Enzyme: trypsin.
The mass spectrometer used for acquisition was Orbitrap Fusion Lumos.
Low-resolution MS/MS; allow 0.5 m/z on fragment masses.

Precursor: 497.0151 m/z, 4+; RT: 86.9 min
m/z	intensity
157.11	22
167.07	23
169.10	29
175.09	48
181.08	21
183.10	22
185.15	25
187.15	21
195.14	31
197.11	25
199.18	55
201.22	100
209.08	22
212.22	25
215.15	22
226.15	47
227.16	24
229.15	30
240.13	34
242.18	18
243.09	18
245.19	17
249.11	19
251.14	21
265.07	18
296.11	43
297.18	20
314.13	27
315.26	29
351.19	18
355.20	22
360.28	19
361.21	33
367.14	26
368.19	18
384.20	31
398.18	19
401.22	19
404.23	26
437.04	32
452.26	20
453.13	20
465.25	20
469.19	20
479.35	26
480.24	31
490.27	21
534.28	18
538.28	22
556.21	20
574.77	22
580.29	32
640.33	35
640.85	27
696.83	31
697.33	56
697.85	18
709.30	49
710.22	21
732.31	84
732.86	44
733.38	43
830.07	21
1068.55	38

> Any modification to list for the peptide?
None to report.

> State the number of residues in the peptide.
Residues: 17.

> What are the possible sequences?
ILTGHALMFEQDRLQGR, almost certain

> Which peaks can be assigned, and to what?
157.11 = y1-H2O+ | 175.09 = y1+ | 199.18 = a2+ | 209.08 = b2-H2O+ | 215.15 = y2-NH3+ | 315.26 = y5++ | 360.28 = y3+ | 367.14 = b4-H2O+ | 465.25 = y11+++ | 574.77 = y9++ | 640.33 = y10++ | 697.33 = y11++ | 732.31 = y12++

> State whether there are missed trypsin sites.
The peptide has 1, after R13.

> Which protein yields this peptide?
Nucleoid occlusion factor SlmA (slmA, Q8X580), residues 108 to 124.

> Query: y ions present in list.
y1, y3, y5, y9, y10, y11 and y12.